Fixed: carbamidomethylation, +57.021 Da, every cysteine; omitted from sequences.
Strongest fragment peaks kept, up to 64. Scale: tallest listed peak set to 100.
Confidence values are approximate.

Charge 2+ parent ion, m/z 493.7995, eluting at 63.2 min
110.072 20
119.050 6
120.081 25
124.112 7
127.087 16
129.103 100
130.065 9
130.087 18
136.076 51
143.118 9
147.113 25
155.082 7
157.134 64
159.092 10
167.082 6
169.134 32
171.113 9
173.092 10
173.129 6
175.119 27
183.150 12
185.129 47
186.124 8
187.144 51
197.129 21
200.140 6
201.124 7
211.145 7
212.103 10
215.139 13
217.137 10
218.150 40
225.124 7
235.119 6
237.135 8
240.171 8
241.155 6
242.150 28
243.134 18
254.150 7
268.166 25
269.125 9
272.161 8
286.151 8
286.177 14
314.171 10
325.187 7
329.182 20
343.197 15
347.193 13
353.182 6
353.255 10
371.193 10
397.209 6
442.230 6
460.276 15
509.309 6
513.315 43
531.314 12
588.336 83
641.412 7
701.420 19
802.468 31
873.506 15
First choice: LATLGALEAK
How sure: very strong, 99%
Lower-ranked matches: none close
PTMs: none
Error: +3.7 ppm
Bond coverage: 9 of 9
From protein: Ectonucleoside triphosphate diphosphohydrolase 5 (Entpd5, Q9WUZ9)
Residues: 251-260
Taxon: Mus musculus
Residues the ladder does not order: none
Peak labels: 147.113 is y1; 218.150 is y2; 347.193 is y3; 460.276 is y4; 531.314 is y5; 588.336 is y6; 701.420 is y7; 802.468 is y8; 873.506 is y9; 185.129 is b2; 286.177 is b3; 129.103 is y1-H2O; 130.087 is y1-NH3; 200.140 is y2-H2O; 201.124 is y2-NH3; 329.182 is y3-H2O; 268.166 is b3-H2O; 509.309 is b6-H2O; 157.134 is a2; 242.150 is LGA internal; 254.150 is TLG-H2O internal; 272.161 is TLG internal; 314.171 is ALE internal; 343.197 is ATLG internal; 371.193 is GALE internal

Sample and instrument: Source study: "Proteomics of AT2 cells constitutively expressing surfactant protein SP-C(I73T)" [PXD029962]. This sample is of Mus musculus origin. Experimental condition: strain: C57BL/6J; material: isolated lung alveolar type 2 cells; genotype: wild type (WT/CreERT). Digestion was done with trypsin. MS/MS on Q Exactive HF, fragmentation by HCD.